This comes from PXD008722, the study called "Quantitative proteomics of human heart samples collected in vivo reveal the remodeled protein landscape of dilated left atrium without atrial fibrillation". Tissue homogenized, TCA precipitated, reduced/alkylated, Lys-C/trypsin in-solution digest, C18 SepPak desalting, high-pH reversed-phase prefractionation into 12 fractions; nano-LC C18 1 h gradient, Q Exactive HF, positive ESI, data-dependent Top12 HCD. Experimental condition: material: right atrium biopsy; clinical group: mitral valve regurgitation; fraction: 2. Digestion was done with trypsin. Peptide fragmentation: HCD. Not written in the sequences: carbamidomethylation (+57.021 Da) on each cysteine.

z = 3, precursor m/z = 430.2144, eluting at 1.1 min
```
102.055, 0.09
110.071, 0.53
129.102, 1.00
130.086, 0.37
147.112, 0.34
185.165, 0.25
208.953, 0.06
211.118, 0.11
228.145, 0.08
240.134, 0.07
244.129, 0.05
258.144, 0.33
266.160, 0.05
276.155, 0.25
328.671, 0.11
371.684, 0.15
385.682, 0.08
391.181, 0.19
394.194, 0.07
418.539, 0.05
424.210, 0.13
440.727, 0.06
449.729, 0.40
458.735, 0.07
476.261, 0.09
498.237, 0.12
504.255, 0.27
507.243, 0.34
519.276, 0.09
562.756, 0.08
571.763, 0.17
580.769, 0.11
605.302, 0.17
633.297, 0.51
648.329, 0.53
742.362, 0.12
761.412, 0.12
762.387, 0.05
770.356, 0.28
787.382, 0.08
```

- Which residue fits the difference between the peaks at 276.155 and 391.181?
  A difference of 115.026 is observed; it matches asparagine (N) with deamidation, residue mass 115.027.

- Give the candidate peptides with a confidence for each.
  #1 ARFEEHKN(deam)EK | 99%

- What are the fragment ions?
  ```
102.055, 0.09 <imm. E>
110.071, 0.53 <imm. H>
129.102, 1.00 <y1-H2O>
130.086, 0.37 <y1-NH3>
147.112, 0.34 <y1>
185.165, 0.25 <unknown>
208.953, 0.06 <unknown>
211.118, 0.11 <b2-NH3>
228.145, 0.08 <b2>
240.134, 0.07 <unknown>
244.129, 0.05 <internal-KN(deam)>
258.144, 0.33 <y2-H2O>
266.160, 0.05 <internal-HK>
276.155, 0.25 <y2>
328.671, 0.11 <y5^2>
371.684, 0.15 <unknown>
385.682, 0.08 <b6^2>
391.181, 0.19 <y3>
394.194, 0.07 <unknown>
418.539, 0.05 <unknown>
424.210, 0.13 <p-H2O^3>
440.727, 0.06 <b7-H2O^2>
449.729, 0.40 <b7^2>
458.735, 0.07 <unknown>
476.261, 0.09 <a4>
498.237, 0.12 <b8-H2O^2>
504.255, 0.27 <b4>
507.243, 0.34 <b8^2>
519.276, 0.09 <y4>
562.756, 0.08 <b9-H2O^2>
571.763, 0.17 <b9^2>
580.769, 0.11 <unknown>
605.302, 0.17 <a5>
633.297, 0.51 <b5>
648.329, 0.53 <unknown>
742.362, 0.12 <a6>
761.412, 0.12 <unknown>
762.387, 0.05 <unknown>
770.356, 0.28 <b6>
787.382, 0.08 <unknown>
```

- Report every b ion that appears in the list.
  b2, b4, b5, b6, b7, b8 and b9.

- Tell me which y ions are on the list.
  y1, y2, y3, y4 and y5.

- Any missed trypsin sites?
  The chain stayed uncut after R2 and K7, which makes 2.

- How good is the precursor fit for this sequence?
  By calculation the m/z is 430.2142, which means an error of +0.5 ppm.